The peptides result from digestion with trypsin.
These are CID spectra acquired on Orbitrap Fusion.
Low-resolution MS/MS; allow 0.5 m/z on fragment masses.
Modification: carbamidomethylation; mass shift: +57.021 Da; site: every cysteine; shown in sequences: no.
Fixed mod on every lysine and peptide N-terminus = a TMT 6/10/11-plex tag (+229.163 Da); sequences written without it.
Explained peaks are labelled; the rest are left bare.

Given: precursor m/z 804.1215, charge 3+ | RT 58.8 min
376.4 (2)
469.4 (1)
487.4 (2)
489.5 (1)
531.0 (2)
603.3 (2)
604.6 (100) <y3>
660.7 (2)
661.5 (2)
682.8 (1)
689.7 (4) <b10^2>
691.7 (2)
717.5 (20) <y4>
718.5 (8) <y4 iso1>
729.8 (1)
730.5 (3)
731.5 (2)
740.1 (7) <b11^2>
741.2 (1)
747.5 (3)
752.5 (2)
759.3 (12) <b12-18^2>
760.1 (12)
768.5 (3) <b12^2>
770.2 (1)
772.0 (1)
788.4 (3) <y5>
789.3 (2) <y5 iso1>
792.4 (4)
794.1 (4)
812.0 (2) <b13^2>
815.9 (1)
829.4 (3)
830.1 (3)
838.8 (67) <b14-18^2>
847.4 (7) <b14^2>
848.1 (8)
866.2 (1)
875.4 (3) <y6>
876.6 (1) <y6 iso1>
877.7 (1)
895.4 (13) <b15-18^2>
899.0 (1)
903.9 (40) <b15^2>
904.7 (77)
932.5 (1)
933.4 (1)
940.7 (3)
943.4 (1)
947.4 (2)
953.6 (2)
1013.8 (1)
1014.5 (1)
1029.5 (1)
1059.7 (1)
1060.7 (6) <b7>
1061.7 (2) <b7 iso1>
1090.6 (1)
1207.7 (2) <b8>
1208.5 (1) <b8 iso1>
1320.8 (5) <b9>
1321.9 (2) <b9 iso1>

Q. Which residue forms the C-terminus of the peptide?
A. It is lysine (K).

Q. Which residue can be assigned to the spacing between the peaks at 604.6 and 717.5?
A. They sit 112.9 apart, and that matches leucine or isoleucine (L/I) (residue mass 113.1).

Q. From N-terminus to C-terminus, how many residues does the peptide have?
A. The peptide is 18 residues long.

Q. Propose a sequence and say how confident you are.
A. SQYPEIIFLGTGSAIPMK
P(correct): 0.99

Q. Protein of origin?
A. Zinc phosphodiesterase ELAC protein 2 (ELAC2, Q9BQ52), residues 478 to 495.